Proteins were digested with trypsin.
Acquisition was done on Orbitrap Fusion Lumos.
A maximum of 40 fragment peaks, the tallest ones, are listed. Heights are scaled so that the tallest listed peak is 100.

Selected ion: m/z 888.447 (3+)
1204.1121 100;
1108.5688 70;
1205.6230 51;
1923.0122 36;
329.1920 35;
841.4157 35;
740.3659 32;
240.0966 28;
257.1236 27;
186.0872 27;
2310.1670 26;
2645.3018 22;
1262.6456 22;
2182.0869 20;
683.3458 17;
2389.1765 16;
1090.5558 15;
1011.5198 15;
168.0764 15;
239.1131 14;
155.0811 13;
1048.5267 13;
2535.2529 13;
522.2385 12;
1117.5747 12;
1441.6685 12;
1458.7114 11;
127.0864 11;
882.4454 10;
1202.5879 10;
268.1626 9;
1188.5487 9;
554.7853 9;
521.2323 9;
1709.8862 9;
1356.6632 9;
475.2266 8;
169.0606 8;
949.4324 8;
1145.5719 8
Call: QGAPGASGDRGPPGPVGPPGLTGPAGEPGR (0.99)
Calculated monoisotopic mass: 2662.3212 Da
Matched intensity: 87%
Bond coverage: 15 of 29
Order taken from the database: G5-A6, S7-D9, R10-G11, P12-V16, G20-L21, P24-E27, P28-R30
Annotation:
1204.1121 100 (y27++);
1108.5688 70 (y12);
1205.6230 51 (y13);
1923.0122 36 (y21);
329.1920 35 (y3);
841.4157 35 (y9);
740.3659 32 (y8);
240.0966 28 (b3-NH3);
257.1236 27 (b3);
186.0872 27 (b2);
2310.1670 26 (y26);
2645.3018 22 (?);
1262.6456 22 (y14);
2182.0869 20 (y24);
683.3458 17 (y7);
2389.1765 16 (y27-H2O);
1090.5558 15 (y12-H2O);
1011.5198 15 (y11);
168.0764 15 (b2-H2O);
239.1131 14 (b3-H2O);
155.0811 13 (internal PG);
1048.5267 13 (?);
2535.2529 13 (y29);
522.2385 12 (?);
1117.5747 12 (?);
1441.6685 12 (b17-NH3);
1458.7114 11 (b17);
127.0864 11 (internal PG-CO);
882.4454 10 (precursor-H2O+++);
1202.5879 10 (?);
268.1626 9 (internal PGL);
1188.5487 9 (b14-NH3);
554.7853 9 (y12++);
521.2323 9 (?);
1709.8862 9 (y19);
1356.6632 9 (?);
475.2266 8 (?);
169.0606 8 (b2-NH3);
949.4324 8 (?);
1145.5719 8 (?)